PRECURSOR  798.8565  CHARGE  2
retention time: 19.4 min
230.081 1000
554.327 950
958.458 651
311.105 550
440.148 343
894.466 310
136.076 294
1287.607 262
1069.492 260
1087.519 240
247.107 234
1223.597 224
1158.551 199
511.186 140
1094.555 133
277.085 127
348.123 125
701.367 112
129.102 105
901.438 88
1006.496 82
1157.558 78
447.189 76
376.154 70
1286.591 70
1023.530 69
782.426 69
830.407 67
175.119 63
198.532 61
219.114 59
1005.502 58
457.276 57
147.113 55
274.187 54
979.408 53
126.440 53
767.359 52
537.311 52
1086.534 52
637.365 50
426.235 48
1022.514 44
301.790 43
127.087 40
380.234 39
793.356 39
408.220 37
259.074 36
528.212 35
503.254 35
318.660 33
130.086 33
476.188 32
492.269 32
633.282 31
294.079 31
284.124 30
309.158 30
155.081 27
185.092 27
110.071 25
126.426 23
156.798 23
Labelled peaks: y1-H2O = 129.102; y1-NH3 = 130.086; imm(Y) = 136.076; y1 = 147.113; b2-CH4SO = 247.107; M[+15.9949]E-H2O internal = 259.074; M[+15.9949]E internal = 277.085; PPN internal = 309.158; b2 = 311.105; M[+15.9949]EA internal = 348.123; PPNV internal = 408.220; b3 = 440.148; b4-CH4SO = 447.189; y4 = 457.276; b4 = 511.186; y5 = 554.327; y6-CH4SO = 637.365; y6 = 701.367; y7 = 830.407; y9-CH4SO = 894.466; y8 = 901.438; y9 = 958.458; y10-NH3 = 1069.492; y10 = 1086.534; y11 = 1157.558; y12 = 1286.591
Hits:
- YM[+15.9949]EAQGAEM[+15.9949]PPNVK (prob. 0.99)
Modifications: oxidation on M2 and oxidation on M9
Monoisotopic mass: 1595.6960 Da
Precursor error: +1.5 ppm
Taxon: Sordaria macrospora
Neutral mass: 1595.698 Da

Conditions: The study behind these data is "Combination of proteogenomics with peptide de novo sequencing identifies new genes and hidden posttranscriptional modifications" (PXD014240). Species sampled: Sordaria macrospora. The sample: strain: R19027 (wild type); genotype: wild type; genome: PRJNA391581; material: mycelium; time: 7 days; medium: BMM liquid medium; method: trypsin digestion, pH 8. Cleaved with trypsin.